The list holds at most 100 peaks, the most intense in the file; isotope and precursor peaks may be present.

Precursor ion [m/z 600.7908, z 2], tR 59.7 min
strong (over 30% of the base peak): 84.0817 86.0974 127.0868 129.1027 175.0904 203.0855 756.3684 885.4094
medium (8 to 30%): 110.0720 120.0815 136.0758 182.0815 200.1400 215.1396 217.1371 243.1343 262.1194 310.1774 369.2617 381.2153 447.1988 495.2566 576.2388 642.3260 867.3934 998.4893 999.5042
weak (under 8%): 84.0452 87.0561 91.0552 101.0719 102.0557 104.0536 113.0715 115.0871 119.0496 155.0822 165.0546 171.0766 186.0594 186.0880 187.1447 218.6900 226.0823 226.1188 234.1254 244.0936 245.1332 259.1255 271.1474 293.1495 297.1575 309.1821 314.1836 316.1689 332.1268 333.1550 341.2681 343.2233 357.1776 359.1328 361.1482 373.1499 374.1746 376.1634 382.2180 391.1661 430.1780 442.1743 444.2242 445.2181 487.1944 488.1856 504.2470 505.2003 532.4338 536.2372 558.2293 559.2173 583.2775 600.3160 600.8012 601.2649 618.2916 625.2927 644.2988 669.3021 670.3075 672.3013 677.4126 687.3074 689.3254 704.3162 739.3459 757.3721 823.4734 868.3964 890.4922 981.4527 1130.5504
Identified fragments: y1+ +Y (182.0815) | y2+ +K (310.1774) | y3+ +A (381.2153) | y4+ +N (495.2566) | y5+ +F (642.3260) | y6+ +N (756.3684) | y7+ +E (885.4094) | y8+ +I (998.4893) | b2+ +AM (203.0855) | b3+ +I (316.1689) | b4+ +E (445.2181) | y2-NH3+ (293.1495) | y5-NH3+ (625.2927) | y6-NH3+ (739.3459) | y7-H2O+ (867.3934) | a2+ (175.0904) | int(NA) (186.0880) | int(AK) (200.1400) | int(IE-CO) (215.1396) | int(MI-CO) (217.1371) | int(EN-H2O) (226.0823) | int(NF-CO) (234.1254) | int(IE) (243.1343) | int(EN) (244.0936) | int(MI) (245.1332) | int(NF) (262.1194) | int(NAK) (314.1836) | int(FNA) (333.1550) | int(IEN) (357.1776) | int(MIE) (374.1746) | int(NFN) (376.1634) | int(NFNA) (447.1988) | int(IENF) (504.2470) | E-H2O immonium (84.0452) | K-NH3 immonium (84.0817) | L/I immonium (86.0974) | N immonium (87.0561) | E immonium (102.0557) | M immonium (104.0536) | F immonium (120.0815) | Y immonium (136.0758) | y3+ M+1 (382.2180) | y6+ M+1 (757.3721) | y7-H2O+ M+1 (868.3964)
Best hit: AMIENFNAKY
How sure: 99%
Molecular formula: C54H81N13O16S
Monoisotopic mass: 1199.5645 Da
Precursor error: +2.1 ppm
Share of listed intensity explained: 66%
Bonds covered: 8 of 9
Residues whose order the peaks leave open: A1-M2

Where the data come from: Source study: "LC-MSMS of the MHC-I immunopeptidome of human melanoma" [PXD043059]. This sample is of Homo sapiens origin. Sample details: extract: MHC class I immunoprecipitated peptides. Prep note: protease digestion skipped. The spectra were recorded on orbitrap.